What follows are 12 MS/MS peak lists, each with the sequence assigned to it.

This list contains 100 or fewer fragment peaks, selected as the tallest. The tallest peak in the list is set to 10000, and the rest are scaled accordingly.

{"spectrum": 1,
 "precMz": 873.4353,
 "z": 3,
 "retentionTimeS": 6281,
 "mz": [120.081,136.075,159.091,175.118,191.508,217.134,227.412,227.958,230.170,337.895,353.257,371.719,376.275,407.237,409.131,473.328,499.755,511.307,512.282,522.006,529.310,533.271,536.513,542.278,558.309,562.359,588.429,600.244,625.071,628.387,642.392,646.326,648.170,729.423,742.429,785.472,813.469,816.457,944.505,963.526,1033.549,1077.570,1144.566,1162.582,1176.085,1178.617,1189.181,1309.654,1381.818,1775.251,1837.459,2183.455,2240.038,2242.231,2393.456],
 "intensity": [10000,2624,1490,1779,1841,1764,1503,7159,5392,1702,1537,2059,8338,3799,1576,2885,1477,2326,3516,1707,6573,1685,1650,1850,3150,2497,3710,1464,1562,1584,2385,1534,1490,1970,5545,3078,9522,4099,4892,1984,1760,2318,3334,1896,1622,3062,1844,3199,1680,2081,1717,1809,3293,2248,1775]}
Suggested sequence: (tmt)-TPTVNAMMSFMTNFSSLPSGLR, 0.99
Error: -2.5 ppm; Protein's organism: Drosophila melanogaster
Matched peaks: y1+ = 175.118, y6+ = 642.392, y7+ = 729.423, y8+ = 816.457, y9+ = 963.526, y10+ = 1077.570, y11+ = 1178.617, b3+ = 529.310, b4+ = 628.387, b5+ = 742.429, b6+ = 813.469, b7+ = 944.505, b9+ = 1162.582, b10+ = 1309.654, y5-NH3+ = 512.282, y12-H2O++ = 646.326, b3-H2O+ = 511.307, a6+ = 785.472, imm. F = 120.081, intact tag = 230.170

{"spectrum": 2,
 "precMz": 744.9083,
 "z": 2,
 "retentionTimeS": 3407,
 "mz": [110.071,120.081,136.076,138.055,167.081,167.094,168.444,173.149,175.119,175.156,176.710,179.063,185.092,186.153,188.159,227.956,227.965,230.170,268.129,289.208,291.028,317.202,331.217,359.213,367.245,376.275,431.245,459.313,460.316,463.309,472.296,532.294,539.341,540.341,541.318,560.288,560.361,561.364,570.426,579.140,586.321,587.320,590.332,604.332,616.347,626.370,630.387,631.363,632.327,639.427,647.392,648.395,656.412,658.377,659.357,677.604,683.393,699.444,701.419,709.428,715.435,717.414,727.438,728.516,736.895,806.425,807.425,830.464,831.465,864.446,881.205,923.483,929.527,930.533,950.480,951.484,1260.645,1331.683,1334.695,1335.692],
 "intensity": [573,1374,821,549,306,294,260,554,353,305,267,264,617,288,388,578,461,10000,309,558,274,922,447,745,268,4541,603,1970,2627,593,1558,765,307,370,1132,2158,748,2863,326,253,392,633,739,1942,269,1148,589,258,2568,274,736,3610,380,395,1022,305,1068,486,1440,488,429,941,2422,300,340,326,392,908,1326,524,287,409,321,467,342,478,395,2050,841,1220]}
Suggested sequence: (tmt)-SNEVFGSYK(tmt), 0.99
Error: -0.4 ppm; Protein's organism: Drosophila melanogaster
Matched peaks: y1+ = 376.275, y2+ = 539.341, y3+ = 626.370, y4+ = 683.393, y5+ = 830.464, y6+ = 929.527, b1+ = 317.202, b2+ = 431.245, b3+ = 560.288, b4+ = 659.357, b5+ = 806.425, b7+ = 950.480, a1+ = 289.208, a3+ = 532.294, a4+ = 631.363, imm. F = 120.081, imm. Y = 136.076, intact tag = 230.170

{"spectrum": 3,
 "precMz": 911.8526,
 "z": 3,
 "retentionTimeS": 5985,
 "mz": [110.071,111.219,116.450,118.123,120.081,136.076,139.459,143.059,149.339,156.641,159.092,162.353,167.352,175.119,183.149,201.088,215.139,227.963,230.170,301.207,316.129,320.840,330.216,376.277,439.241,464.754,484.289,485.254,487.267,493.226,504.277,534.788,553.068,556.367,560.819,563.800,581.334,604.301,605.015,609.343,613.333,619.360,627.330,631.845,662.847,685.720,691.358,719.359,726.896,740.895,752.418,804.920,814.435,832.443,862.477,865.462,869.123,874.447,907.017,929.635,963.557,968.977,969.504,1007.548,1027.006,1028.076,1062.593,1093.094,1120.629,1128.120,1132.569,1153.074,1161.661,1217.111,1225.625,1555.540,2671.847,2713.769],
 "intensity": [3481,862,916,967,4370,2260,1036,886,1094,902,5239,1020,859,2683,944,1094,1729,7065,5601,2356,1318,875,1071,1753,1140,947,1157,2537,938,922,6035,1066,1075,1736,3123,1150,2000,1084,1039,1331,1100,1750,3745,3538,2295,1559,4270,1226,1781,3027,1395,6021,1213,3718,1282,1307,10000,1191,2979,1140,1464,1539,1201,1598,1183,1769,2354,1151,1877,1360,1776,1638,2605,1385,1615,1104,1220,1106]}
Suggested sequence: (tmt)-QLHGLNDLPLEIVSISGVSPIFR, 0.90
Error: -2.5 ppm; Protein's organism: Drosophila melanogaster
Matched peaks: y1+ = 175.119, y5+ = 619.360, y8+ = 862.477, y10+ = 1062.593, y11+ = 1161.661, y11++ = 581.334, b7+ = 1007.548, b7++ = 504.277, b8+ = 1120.629, b8++ = 560.819, b9++ = 609.343, imm. H = 110.071, imm. F = 120.081, intact tag = 230.170

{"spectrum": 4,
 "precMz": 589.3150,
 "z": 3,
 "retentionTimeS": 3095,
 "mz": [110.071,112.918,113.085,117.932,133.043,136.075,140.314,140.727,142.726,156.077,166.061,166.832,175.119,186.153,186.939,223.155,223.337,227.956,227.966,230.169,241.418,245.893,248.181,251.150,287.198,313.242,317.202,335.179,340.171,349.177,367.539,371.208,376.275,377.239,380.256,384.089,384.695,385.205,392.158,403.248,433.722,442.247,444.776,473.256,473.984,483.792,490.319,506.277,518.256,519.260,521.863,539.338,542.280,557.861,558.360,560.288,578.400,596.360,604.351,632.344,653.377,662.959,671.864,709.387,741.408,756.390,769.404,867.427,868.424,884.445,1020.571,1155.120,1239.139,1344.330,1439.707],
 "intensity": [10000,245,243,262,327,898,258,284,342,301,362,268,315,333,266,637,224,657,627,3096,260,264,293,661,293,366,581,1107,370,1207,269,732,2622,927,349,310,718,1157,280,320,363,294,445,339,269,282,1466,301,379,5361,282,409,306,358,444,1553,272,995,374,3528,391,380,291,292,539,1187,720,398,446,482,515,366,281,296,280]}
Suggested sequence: (tmt)-SSDLHLQC(cam)GYK(tmt), 0.99
Error: -0.2 ppm
Matched peaks: y1+ = 376.275, y2+ = 539.338, y3+ = 596.360, y4+ = 756.390, y5+ = 884.445, b1+ = 317.202, b3+ = 519.260, b4+ = 632.344, b5+ = 769.404, b5++ = 385.205, y5-NH3+ = 867.427, a4+ = 604.351, a5+ = 741.408, internal LH-CO = 223.155, internal LH = 251.150, imm. H = 110.071, imm. C(cam) = 133.043, imm. Y = 136.075, intact tag = 230.169

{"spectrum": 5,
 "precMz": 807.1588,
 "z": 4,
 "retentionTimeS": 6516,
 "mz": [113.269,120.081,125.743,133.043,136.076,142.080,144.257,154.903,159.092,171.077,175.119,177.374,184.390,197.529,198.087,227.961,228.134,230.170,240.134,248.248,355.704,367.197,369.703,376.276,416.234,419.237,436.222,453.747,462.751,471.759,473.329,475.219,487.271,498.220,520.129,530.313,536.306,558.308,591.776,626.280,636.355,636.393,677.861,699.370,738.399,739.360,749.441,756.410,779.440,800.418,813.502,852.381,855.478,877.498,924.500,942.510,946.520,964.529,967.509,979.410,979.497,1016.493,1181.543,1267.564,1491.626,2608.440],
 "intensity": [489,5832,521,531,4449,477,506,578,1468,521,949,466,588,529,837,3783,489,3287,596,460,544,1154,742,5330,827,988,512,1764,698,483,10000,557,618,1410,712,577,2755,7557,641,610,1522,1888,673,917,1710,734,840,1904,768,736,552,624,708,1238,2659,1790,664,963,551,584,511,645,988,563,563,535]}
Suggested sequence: (tmt)-FGTTLGASYNLEDALWAGLTDTYC(cam)K(tmt), 0.90
Error: -1.4 ppm; Protein's organism: Drosophila melanogaster
Matched peaks: y1+ = 376.276, y2+ = 536.306, y3+ = 699.370, y4+ = 800.418, y6+ = 1016.493, b4+ = 636.355, b5+ = 749.441, b7+ = 877.498, b8+ = 964.529, b8-H2O+ = 946.520, imm. F = 120.081, imm. C(cam) = 133.043, imm. Y = 136.076, imm. W = 159.092, intact tag = 230.170

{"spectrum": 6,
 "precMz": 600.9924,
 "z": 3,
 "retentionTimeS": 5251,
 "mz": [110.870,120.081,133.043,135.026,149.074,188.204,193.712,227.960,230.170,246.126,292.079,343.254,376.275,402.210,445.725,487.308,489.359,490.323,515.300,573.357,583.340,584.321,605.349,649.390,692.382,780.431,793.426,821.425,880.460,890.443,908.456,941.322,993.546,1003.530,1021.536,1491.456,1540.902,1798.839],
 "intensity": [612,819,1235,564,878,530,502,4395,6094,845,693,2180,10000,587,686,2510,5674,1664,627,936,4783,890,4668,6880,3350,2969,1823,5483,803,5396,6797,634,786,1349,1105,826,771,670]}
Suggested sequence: (tmt)-LFDSESLMC(cam)LK(tmt), 0.99
Error: -0.8 ppm; Protein's organism: Drosophila melanogaster
Matched peaks: y1+ = 376.275, y2+ = 489.359, y3+ = 649.390, y4+ = 780.431, b1+ = 343.254, b2+ = 490.323, b3+ = 605.349, b4+ = 692.382, b5+ = 821.425, b6+ = 908.456, b7+ = 1021.536, b6-H2O+ = 890.443, b7-H2O+ = 1003.530, a5+ = 793.426, a6+ = 880.460, a7+ = 993.546, internal MC(cam) = 292.079, imm. F = 120.081, imm. C(cam) = 133.043, intact tag = 230.170

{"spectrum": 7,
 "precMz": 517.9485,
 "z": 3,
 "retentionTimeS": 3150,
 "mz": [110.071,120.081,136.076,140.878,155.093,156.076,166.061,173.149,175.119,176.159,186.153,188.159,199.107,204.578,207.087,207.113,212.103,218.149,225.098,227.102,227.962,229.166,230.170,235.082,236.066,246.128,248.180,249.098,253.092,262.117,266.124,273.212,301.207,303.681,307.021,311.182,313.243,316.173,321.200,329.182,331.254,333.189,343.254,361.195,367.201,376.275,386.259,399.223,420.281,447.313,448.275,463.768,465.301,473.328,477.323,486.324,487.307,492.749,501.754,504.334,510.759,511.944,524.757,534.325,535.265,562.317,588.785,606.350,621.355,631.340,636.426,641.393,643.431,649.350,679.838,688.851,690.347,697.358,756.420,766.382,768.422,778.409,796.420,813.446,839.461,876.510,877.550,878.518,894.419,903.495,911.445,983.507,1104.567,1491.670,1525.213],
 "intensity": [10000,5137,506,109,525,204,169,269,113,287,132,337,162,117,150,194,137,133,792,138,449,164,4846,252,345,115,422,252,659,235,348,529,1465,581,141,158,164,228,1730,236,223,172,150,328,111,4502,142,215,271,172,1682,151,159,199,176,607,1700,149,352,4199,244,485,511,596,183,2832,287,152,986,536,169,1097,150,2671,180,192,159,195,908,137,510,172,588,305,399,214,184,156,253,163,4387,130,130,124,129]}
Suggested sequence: (tmt)-AFNSFDHQK(tmt), 0.99
Error: -0.7 ppm
Matched peaks: y1+ = 376.275, y2+ = 504.334, y3+ = 641.393, y3++ = 321.200, y4+ = 756.420, y5+ = 903.495, y7+ = 1104.567, b1+ = 301.207, b2+ = 448.275, b3+ = 562.317, b4+ = 649.350, b5+ = 796.420, b6+ = 911.445, b7++ = 524.757, b8++ = 588.785, y2-H2O+ = 486.324, y2-NH3+ = 487.307, b4-H2O+ = 631.340, b5-H2O+ = 778.409, b6-NH3+ = 894.419, a1+ = 273.212, a2+ = 420.281, a3+ = 534.325, a4+ = 621.355, a5+ = 768.422, precursor-H2O+++ = 511.944, internal DH-CO = 225.098, internal DH = 253.092, internal FN = 262.117, internal HQ = 266.124, imm. H = 110.071, imm. F = 120.081, intact tag = 230.170

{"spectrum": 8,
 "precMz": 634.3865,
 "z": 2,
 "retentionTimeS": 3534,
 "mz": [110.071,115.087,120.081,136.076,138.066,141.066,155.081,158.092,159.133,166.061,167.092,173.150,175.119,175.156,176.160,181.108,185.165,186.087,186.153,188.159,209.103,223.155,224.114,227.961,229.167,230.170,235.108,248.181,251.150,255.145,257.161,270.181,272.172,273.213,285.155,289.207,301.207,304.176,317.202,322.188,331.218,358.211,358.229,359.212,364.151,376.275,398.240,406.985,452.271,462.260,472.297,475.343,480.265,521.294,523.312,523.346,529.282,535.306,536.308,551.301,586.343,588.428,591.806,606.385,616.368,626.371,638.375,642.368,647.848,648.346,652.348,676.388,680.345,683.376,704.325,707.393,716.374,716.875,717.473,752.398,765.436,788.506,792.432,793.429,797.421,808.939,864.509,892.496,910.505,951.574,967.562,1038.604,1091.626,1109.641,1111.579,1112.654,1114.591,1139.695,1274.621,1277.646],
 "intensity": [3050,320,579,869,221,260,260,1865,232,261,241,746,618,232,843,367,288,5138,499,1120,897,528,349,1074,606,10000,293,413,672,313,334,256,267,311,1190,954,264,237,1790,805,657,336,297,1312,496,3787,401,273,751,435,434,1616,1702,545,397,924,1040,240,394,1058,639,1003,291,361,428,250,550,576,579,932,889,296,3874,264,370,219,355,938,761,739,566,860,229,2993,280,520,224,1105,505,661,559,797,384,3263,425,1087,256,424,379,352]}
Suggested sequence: (tmt)-SYAELVK(tmt), 0.99
Error: -0.4 ppm; Protein's organism: Drosophila melanogaster
Matched peaks: y1+ = 376.275, y2+ = 475.343, y3+ = 588.428, y4+ = 717.473, y5+ = 788.506, y6+ = 951.574, b1+ = 317.202, b2+ = 480.265, b3+ = 551.301, b4+ = 680.345, b5+ = 793.429, b6+ = 892.496, a1+ = 289.207, a2+ = 452.271, a3+ = 523.312, a4+ = 652.348, a5+ = 765.436, internal YAE = 364.151, imm. Y = 136.076, intact tag = 230.170

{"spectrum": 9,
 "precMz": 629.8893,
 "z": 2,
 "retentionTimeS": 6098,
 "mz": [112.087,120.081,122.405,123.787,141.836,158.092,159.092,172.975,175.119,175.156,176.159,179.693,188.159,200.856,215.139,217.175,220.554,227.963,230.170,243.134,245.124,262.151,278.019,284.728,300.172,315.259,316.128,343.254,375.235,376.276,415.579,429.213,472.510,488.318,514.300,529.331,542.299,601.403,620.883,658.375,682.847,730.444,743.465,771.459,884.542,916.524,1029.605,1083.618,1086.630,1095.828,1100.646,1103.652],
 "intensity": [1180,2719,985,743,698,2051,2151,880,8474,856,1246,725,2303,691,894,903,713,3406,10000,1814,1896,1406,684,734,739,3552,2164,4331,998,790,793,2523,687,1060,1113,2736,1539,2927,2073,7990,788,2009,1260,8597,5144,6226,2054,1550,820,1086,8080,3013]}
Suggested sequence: (tmt)-LWELLLSR, 0.99
Error: -0.6 ppm; Protein's organism: Drosophila melanogaster
Matched peaks: y1+ = 175.119, y2+ = 262.151, y3+ = 375.235, y4+ = 488.318, y5+ = 601.403, y6+ = 730.444, y7+ = 916.524, b1+ = 343.254, b2+ = 529.331, b3+ = 658.375, b4+ = 771.459, b5+ = 884.542, y1-NH3+ = 158.092, y2-NH3+ = 245.124, a1+ = 315.259, a4+ = 743.465, precursor-H2O++ = 620.883, internal EL-CO = 215.139, internal EL = 243.134, internal WE = 316.128, internal WEL = 429.213, internal WELL = 542.299, imm. R-NH3 = 112.087, imm. W = 159.092, intact tag = 230.170

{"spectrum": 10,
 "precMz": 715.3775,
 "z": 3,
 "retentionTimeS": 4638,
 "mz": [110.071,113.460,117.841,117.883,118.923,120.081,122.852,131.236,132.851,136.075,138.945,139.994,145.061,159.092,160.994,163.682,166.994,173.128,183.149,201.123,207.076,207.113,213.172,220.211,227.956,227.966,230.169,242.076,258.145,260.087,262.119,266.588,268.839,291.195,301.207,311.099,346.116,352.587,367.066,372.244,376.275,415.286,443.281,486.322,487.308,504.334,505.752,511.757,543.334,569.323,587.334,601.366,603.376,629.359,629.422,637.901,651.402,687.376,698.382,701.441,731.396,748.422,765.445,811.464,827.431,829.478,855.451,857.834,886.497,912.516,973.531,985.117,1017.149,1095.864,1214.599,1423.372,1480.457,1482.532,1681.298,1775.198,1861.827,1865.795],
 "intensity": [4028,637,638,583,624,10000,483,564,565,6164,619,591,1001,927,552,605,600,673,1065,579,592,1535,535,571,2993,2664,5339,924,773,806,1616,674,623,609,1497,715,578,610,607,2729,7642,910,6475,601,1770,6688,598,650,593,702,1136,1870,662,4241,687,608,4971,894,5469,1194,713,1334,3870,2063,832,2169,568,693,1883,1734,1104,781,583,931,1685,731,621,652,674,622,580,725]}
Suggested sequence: (tmt)-AAAWSIGSDGSFNFQK(tmt), 0.99
Error: +0.1 ppm; Protein's organism: Drosophila melanogaster
Matched peaks: y1+ = 376.275, y2+ = 504.334, y3+ = 651.402, y4+ = 765.445, y5+ = 912.516, b1+ = 301.207, b2+ = 372.244, b3+ = 443.281, b4+ = 629.359, b6+ = 829.478, b7+ = 886.497, b8+ = 973.531, y2-H2O+ = 486.322, y2-NH3+ = 487.308, y4-NH3+ = 748.422, b5-H2O+ = 698.382, b6-H2O+ = 811.464, b11-H2O+ = 1214.599, a3+ = 415.286, a4+ = 601.366, internal GS = 145.061, internal SI-CO = 173.128, internal SI = 201.123, internal GSD-H2O = 242.076, internal SIG = 258.145, internal GSD = 260.087, internal FN = 262.119, imm. F = 120.081, imm. W = 159.092, intact tag = 230.169

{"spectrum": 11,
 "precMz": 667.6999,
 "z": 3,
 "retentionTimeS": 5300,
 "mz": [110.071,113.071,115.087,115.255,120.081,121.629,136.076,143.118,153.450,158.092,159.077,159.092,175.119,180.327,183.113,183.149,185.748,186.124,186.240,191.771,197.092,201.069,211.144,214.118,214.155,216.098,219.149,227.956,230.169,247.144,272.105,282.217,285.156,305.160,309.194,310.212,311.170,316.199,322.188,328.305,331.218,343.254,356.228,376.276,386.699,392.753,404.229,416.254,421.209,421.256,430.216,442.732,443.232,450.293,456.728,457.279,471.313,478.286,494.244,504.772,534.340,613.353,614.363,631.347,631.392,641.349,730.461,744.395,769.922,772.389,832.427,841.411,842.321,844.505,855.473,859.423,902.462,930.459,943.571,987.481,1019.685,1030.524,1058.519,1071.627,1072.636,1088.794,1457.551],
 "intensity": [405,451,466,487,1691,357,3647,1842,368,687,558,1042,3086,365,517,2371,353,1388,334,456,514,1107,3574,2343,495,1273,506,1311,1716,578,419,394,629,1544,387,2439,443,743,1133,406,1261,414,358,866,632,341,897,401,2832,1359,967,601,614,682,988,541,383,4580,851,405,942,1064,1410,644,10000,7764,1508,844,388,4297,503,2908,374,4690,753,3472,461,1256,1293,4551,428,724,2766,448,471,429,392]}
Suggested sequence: (tmt)-TFYMSAGAVNVPIVFR, 0.99
Error: +1.1 ppm; Protein's organism: Drosophila melanogaster
Matched peaks: y1+ = 175.119, y2+ = 322.188, y3+ = 421.256, y4+ = 534.340, y5+ = 631.392, y5++ = 316.199, y6+ = 730.461, y7+ = 844.505, y8+ = 943.571, y10+ = 1071.627, b1+ = 331.218, b2+ = 478.286, b3+ = 641.349, b4+ = 772.389, b5+ = 859.423, b6+ = 930.459, b7+ = 987.481, b8+ = 1058.519, y1-NH3+ = 158.092, y2-NH3+ = 305.160, y3-NH3+ = 404.229, y5-NH3+ = 614.363, b5-H2O+ = 841.411, a2+ = 450.293, a3+ = 613.353, a4+ = 744.395, a6+ = 902.462, a8+ = 1030.524, internal SA = 159.077, internal PI-CO = 183.149, internal VN-CO = 186.124, internal PI = 211.144, internal VN = 214.118, internal SAG = 216.098, internal VF-CO = 219.149, internal VF = 247.144, internal AVN = 285.156, internal VPI = 310.212, internal NVP = 311.170, internal PIVF = 457.279, imm. F = 120.081, imm. Y = 136.076, intact tag = 230.169, y10+ M+1 = 1072.636

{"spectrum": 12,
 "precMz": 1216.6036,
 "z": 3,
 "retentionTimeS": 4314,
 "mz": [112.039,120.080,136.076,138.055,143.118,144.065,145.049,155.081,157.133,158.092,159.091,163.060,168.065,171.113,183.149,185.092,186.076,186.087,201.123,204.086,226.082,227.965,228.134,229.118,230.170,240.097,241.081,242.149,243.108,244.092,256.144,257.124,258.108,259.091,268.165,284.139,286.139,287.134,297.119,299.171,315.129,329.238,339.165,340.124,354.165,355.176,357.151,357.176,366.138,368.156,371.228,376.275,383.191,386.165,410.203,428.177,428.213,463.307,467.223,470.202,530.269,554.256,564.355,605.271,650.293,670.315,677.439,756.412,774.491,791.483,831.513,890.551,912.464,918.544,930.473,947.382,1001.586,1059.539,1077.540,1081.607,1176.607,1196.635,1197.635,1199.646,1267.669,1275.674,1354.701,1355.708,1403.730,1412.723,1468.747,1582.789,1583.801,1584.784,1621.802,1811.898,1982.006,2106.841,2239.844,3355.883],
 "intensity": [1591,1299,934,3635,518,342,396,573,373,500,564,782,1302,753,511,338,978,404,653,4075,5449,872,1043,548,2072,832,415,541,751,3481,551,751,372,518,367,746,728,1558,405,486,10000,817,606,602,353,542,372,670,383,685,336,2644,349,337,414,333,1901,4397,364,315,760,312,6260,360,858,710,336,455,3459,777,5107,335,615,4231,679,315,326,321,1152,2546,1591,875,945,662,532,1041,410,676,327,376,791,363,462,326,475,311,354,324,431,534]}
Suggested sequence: (ac)-SNAINQNGTGLEQQVAGLDLNGGSADYSGPITSK(tmt), 0.99
Error: -0.7 ppm
Matched peaks: y1+ = 376.275, y2+ = 463.307, y3+ = 564.355, y4+ = 677.439, y5+ = 774.491, y6+ = 831.513, y7+ = 918.544, y8+ = 1081.607, y9+ = 1196.635, y10+ = 1267.669, y11+ = 1354.701, y13+ = 1468.747, y14+ = 1582.789, b2+ = 244.092, b3+ = 315.129, b4+ = 428.213, b6+ = 670.315, b2-H2O+ = 226.082, b3-H2O+ = 297.119, b4-H2O+ = 410.203, a3+ = 287.134, internal GL-CO = 143.118, internal GP = 155.081, internal NA-CO = 158.092, internal GL = 171.113, internal NA = 186.087, internal LD-CO = 201.123, internal IN = 228.134, internal LD = 229.118, internal EQ-H2O = 240.097, internal AGL = 242.149, internal NQ = 243.108, internal QQ = 257.124, internal EQ = 258.108, internal GPI = 268.165, internal GLD = 286.139, internal NAI = 299.171, internal NQN = 357.151, internal AGLD = 357.176, internal EQQ-H2O = 368.156, internal EQQ = 386.165, imm. Y = 136.076, intact tag = 230.170, y9+ M+1 = 1197.635, y11+ M+1 = 1355.708, y14+ M+1 = 1583.801

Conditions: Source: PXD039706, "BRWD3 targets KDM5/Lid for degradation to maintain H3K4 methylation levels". The sample was prepared from Drosophila melanogaster. Conditions of this sample: material: embryos; time: 18-24 h after egg laying; extract: anti-HA immunoprecipitation; mixed conditions: BRWD3-HA IP and Oregon-R control IP, 3 replicates each. The protease here was trypsin. Instrument: Orbitrap Fusion (fragmentation by HCD).